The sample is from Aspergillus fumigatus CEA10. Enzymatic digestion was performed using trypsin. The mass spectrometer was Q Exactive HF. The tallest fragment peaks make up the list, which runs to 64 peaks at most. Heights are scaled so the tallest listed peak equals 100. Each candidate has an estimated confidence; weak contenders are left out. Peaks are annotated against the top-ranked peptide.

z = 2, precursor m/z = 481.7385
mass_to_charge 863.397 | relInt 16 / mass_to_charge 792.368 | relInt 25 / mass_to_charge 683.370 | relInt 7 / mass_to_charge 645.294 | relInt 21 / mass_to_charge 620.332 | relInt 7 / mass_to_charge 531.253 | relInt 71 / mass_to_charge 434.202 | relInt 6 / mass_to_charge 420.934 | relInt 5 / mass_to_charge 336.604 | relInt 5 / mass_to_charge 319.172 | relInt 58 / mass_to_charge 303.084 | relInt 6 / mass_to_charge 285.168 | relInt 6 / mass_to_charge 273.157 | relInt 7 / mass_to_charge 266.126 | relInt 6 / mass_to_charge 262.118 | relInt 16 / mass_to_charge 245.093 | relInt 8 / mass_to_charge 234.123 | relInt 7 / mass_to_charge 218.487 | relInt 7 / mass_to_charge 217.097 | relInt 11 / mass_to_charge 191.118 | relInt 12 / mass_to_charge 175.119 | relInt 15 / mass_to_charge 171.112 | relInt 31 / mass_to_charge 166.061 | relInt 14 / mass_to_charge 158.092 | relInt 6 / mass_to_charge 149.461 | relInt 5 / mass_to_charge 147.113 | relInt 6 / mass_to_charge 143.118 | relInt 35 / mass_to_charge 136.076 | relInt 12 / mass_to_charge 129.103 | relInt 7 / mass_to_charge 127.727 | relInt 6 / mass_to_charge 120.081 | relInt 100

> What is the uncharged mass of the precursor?
961.462 Da [(m/z − 1.00728) × 2].

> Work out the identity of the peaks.
175.119 -> y1+; 319.172 -> y3+; 434.202 -> y4+; 531.253 -> y5+; 266.126 -> y5++; 645.294 -> y6+; 792.368 -> y7+; 863.397 -> y8+; 171.112 -> b2+; 158.092 -> y1-NH3+; 143.118 -> a2+; 234.123 -> internal-FN-CO; 262.118 -> internal-FN; 120.081 -> imm(F)

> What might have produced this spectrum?
VAFNPDGSR (prob. 99%)